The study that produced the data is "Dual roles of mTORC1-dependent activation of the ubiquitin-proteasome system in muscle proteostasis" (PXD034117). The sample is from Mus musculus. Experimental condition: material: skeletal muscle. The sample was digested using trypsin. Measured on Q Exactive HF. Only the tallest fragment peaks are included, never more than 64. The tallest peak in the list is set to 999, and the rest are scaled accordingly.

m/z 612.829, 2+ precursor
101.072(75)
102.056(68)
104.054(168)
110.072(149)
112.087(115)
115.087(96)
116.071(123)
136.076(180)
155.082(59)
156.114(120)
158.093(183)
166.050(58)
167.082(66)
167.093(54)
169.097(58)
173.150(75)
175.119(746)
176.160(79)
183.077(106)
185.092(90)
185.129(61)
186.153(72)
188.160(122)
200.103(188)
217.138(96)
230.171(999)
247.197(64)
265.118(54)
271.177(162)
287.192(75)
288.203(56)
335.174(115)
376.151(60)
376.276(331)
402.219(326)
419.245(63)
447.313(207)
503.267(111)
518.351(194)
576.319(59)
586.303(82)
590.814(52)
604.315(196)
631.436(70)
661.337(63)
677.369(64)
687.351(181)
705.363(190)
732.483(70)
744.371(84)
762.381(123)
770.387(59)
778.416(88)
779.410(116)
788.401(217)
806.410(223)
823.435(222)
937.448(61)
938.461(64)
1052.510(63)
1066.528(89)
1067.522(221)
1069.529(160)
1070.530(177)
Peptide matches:
* [TMT6plex]-GDTTTTMLR - 99%
Molecular formula: C47[13C]4H90N13[15N]O18S
Monoisotopic mass: 1223.6383 Da
Intensity explained: 52%
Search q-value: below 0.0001
Source protein: Collagen alpha-1(XII) chain (Col12a1, Q60847)
Location: 863-871
Measured neutral mass: 1223.643 Da
Residues the ladder does not order: none
Marked peaks: 175.119 y1+, 288.203 y2+, 419.245 y3+, 823.435 y7+, 938.461 y8+, 287.192 b1+, 402.219 b2+, 503.267 b3+, 604.315 b4+, 705.363 b5+, 806.410 b6+, 937.448 b7+, 158.093 y1-NH3+, 271.177 y2-NH3+, 586.303 b4-H2O+, 687.351 b5-H2O+, 788.401 b6-H2O+, 576.319 a4+, 677.369 a5+, 778.416 a6+, 104.054 immonium M, 112.087 immonium R-NH3, 230.171 intact tag